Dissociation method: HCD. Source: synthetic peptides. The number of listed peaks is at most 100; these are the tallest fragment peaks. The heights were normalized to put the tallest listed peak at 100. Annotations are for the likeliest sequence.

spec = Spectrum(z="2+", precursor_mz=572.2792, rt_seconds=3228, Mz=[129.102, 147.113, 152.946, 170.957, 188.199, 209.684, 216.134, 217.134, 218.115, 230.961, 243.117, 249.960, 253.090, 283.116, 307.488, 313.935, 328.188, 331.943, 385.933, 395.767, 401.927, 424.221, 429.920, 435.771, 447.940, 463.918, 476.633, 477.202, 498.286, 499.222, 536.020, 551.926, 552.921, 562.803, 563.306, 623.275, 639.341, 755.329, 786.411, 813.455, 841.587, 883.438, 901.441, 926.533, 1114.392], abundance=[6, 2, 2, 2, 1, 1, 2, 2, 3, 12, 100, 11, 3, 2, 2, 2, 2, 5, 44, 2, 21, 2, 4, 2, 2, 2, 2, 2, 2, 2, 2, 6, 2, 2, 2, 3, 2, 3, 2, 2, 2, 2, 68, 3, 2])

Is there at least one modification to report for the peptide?
The answer is no.

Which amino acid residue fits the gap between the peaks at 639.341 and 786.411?
A gap of 147.070 fits phenylalanine (F), residue mass 147.068.

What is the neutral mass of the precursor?
Take the m/z, subtract 1.00728, multiply what remains by 2, and you get 1142.544 Da.

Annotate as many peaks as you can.
m/z 147.113: y(1)+ +K
m/z 424.221: y(3)+ +YN
m/z 639.341: y(5)+ +SK
m/z 786.411: y(6)+ +F
m/z 901.441: y(7)+ +D
m/z 499.222: b(8)++
m/z 129.102: y(1)-H2O+
m/z 883.438: y(7)-H2O+

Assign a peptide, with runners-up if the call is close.
QNDFSKYNK 0.90

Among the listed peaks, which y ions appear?
y1, y3, y5, y6 and y7.